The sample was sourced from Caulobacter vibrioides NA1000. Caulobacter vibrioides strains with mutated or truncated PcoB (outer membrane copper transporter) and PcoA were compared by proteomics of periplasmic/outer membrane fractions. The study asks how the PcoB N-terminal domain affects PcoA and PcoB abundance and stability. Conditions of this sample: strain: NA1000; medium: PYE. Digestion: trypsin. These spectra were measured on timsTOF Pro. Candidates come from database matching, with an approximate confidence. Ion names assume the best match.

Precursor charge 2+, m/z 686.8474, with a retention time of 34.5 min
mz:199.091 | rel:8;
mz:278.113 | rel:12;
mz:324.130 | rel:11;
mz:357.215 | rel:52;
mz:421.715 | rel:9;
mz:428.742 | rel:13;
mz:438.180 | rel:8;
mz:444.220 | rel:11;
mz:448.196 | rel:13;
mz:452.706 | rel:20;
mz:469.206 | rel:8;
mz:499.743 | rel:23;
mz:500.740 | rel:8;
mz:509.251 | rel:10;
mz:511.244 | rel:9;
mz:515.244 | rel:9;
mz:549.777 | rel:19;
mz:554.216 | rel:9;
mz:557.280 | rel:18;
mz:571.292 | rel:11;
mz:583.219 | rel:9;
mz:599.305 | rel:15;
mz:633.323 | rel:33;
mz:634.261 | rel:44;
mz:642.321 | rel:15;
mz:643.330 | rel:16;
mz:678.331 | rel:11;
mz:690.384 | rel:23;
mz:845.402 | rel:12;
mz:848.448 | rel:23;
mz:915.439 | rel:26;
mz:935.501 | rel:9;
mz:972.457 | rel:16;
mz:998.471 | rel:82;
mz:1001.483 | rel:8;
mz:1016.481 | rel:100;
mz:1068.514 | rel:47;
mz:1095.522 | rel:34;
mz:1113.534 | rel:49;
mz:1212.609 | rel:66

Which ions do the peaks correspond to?
y(4)	357.22
b(3) +YFH	448.20
b(5) +GE	634.26
b(8) +PLA	915.44
b(9) +T	1016.48
b(10) +P	1113.53
b(10)++	557.28
b(11) +V	1212.61
b(12)++ +A	642.32
b(9)-H2O	998.47
b(9)-H2O++	499.74
b(10)-H2O	1095.52
b(12)-H2O++	633.32
precursor-NH3++	678.33
internal HGE	324.13

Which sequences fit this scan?
1. YFHGEPLATPVAA (firm, 99%)

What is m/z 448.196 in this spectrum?
m/z 448.196 is b(3): the first 3 residues (YFH), charge 1+.

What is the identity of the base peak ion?
The peak at m/z 1016.481 is the ion b(9), which here means the first 9 residues (YFHGEPLAT), charge 1+.